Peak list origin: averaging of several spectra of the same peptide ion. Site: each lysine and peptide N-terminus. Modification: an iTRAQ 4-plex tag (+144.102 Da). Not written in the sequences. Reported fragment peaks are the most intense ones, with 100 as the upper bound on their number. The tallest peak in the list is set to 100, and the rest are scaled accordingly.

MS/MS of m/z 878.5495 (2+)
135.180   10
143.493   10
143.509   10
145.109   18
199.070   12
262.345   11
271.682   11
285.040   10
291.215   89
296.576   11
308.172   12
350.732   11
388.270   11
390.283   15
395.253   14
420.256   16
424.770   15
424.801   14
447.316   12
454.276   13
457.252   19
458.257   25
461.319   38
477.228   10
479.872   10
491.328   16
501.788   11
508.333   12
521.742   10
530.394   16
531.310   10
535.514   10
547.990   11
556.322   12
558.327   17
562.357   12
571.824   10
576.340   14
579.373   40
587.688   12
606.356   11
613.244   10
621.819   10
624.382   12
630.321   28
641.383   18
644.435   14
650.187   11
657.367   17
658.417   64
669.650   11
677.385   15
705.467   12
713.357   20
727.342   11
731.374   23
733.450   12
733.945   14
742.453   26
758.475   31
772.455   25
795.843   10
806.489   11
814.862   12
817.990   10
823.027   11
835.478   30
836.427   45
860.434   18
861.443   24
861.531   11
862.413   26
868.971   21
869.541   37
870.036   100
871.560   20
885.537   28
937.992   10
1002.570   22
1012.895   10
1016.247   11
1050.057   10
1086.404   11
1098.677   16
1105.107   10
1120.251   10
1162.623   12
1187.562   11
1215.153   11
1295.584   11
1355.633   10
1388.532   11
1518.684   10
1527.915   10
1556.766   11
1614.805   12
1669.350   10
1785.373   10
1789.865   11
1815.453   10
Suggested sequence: KLNNILNPNRK
Reliability: near certain
Other candidates: -
PTMs: only the fixed ones
Bond coverage: 8 of 10
Matched peaks: 145.109 intact tag | 291.215 y1 | 447.316 y2 | 530.394 b2 | 641.383 y4-NH3 | 644.435 b3 | 658.417 y4 | 733.450 b10²⁺ | 733.945 b10²⁺ M+1 | 758.475 b4 | 772.455 y5 | 869.541 precursor-H2O²⁺ | 870.036 precursor-NH3²⁺ | 871.560 b5 | 885.537 y6 | 1098.677 b7

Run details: Taxon: Plasmodium falciparum. For these spectra the fragmentation method was HCD.